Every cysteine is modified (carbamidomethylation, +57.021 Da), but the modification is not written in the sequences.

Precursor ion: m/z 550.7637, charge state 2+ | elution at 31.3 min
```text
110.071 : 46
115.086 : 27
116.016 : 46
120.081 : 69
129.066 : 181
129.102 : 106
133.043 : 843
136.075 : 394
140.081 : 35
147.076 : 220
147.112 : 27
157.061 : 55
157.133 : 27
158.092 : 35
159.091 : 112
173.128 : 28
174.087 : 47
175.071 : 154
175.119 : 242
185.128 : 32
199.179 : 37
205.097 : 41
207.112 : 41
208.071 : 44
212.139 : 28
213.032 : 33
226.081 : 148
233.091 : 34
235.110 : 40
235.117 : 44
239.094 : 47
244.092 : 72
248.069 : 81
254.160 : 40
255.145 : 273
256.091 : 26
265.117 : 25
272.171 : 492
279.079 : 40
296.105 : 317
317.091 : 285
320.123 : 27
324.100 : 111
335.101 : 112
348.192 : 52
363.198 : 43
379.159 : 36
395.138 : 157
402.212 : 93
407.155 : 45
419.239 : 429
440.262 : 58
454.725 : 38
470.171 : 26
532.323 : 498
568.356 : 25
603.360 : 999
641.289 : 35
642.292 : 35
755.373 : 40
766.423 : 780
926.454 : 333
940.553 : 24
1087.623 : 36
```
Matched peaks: y5 (603.360); immonium C(cam) (133.043); y6 (766.423); y4 (532.323); y2 (272.171); y3 (419.239); immonium Y (136.075); y7 (926.454); CY-CO internal (296.105); b3-H2O (317.091); y2-NH3 (255.145); y1 (175.119); a2 (147.076); CYA internal (395.138); b2 (175.071); b3 (335.101); CY internal (324.100); y3-NH3 (402.212); SC internal (248.069); immonium F (120.081); b2-H2O (157.061); YAL internal (348.192); YA-CO internal (207.112); y2-H2O (254.160); YA internal (235.110); y1-NH3 (158.092); AL internal (185.128); AL-CO internal (157.133)
Ranked matches:
1. SSCYALFPR: almost certain, 99%
PTMs: only the fixed ones | Formula: C49H73N13O14S | Error: +0.7 ppm | Backbone bonds with an ion: 7 of 8 | Protein: Endosialin (CD248, Q9HCU0) | Protein's organism: Homo sapiens | Observed mass: 1099.513 Da

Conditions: Taxon: Homo sapiens. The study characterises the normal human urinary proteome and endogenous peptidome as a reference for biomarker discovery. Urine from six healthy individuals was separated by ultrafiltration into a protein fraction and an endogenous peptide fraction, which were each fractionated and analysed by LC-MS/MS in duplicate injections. Fragment ions were generated by HCD.